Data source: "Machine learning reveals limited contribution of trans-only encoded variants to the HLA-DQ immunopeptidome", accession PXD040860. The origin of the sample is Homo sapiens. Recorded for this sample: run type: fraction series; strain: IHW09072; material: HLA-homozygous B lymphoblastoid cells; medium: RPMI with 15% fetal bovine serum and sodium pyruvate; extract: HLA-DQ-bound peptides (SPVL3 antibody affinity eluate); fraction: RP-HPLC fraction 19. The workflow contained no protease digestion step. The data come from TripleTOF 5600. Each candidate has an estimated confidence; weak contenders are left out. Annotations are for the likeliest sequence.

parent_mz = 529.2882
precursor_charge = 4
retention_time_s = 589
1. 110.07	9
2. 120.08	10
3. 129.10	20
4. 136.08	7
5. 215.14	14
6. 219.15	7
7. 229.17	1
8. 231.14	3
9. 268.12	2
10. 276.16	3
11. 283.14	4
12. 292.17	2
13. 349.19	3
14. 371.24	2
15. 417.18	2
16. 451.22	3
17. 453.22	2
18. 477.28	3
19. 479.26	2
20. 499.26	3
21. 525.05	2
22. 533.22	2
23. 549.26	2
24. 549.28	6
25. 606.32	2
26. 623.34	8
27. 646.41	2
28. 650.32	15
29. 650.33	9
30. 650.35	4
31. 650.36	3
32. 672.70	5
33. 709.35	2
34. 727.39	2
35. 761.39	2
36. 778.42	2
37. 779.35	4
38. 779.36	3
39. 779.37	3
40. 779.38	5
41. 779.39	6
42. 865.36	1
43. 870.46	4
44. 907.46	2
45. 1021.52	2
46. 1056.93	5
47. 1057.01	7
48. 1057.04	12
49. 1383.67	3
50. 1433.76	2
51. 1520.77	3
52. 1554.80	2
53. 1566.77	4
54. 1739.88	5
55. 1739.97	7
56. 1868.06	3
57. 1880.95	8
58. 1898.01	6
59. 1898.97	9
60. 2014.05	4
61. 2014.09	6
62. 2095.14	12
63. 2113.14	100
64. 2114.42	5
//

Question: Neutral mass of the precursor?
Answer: Taking the proton mass 1.00728 off the m/z and then multiplying by 4 gives 2113.124 Da.

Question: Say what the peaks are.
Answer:
120.08  imm F
136.08  imm Y
219.15  a2
549.28  y4
623.34  y15^3+
650.33  y5
779.37  y6
870.46  y14^2+
907.46  y7
1021.52  y8
1554.80  y12

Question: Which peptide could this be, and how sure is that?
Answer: {"VFKGKYKELNKETSRWT": 0.99}

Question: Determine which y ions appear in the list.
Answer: y4, y5, y6, y7, y8, y12, y14 and y15.